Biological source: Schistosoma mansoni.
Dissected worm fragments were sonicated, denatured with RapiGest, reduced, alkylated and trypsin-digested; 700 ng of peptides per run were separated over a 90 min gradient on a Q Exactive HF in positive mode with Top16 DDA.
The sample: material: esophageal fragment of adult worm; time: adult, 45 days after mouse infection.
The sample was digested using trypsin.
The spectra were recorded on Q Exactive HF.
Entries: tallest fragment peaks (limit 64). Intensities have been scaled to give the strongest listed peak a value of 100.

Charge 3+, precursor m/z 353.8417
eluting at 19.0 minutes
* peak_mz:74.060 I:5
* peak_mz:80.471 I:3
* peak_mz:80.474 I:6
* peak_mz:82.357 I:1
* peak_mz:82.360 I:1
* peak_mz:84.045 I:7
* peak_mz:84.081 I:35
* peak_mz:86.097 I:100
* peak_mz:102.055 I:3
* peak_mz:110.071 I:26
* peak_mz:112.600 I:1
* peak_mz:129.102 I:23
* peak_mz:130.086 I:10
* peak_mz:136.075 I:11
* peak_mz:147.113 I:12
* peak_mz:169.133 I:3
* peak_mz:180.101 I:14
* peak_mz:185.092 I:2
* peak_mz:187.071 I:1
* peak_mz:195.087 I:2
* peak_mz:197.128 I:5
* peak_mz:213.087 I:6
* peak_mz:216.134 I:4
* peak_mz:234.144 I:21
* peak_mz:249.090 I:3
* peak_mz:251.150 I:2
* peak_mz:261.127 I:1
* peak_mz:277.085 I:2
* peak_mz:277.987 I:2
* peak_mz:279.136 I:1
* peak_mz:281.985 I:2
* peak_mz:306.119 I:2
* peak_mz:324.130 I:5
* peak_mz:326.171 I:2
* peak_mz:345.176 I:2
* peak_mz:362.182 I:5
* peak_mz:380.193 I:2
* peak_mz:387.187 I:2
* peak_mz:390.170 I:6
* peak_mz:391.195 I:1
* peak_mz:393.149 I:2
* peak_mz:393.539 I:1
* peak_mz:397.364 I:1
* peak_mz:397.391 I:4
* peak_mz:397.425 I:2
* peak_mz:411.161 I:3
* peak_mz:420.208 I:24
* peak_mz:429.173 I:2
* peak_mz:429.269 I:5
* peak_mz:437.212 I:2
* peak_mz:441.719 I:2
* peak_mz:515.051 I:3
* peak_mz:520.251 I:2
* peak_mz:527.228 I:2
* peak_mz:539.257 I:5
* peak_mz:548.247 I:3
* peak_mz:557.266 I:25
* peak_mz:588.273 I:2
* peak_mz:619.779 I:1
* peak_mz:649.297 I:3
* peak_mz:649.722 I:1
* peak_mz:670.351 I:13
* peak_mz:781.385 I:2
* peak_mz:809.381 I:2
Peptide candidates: {"LM(+15.99)ELHGESK": 0.99}
Mods: oxidation on M2 | Elemental formula: C44H74N12O16S | Mass error: -3.2 ppm | Matched intensity: 80% | Protein: Small ribosomal subunit protein eS1 (G4M051) | Observed mass: 1058.503 Da | Residues whose order the peaks leave open: L1-M2, G6-E7
Matched peaks:
ion	m/z
Imm-L/I	86.097
Imm-K-NH3	84.081
Imm-H	110.071
y5	557.266
y4	420.208
y1-H2O	129.102
y2	234.144
y6	670.351
y1	147.113
y1-NH3	130.086
Imm-E-H2O	84.045
b3	390.170
int ELH-H2O	362.182
y1 2+	74.060
int HGE	324.130
y5-H2O	539.257
b2-CH4SO	197.128
y2-H2O	216.134
Imm-E	102.055
int HGES	411.161
int M(+15.99)E-CO	249.090
int M(+15.99)E	277.085
int HG	195.087
y3-H2O	345.176
b3-CH4SO	326.171
int ELH	380.193
int M(+15.99)ELH	527.228
int ELHG	437.212
int LH	251.150
int HGE-H2O	306.119
y7-H2O	781.385
y5 2+	279.136
y7-H2O 2+	391.195
b2	261.127
int GE	187.071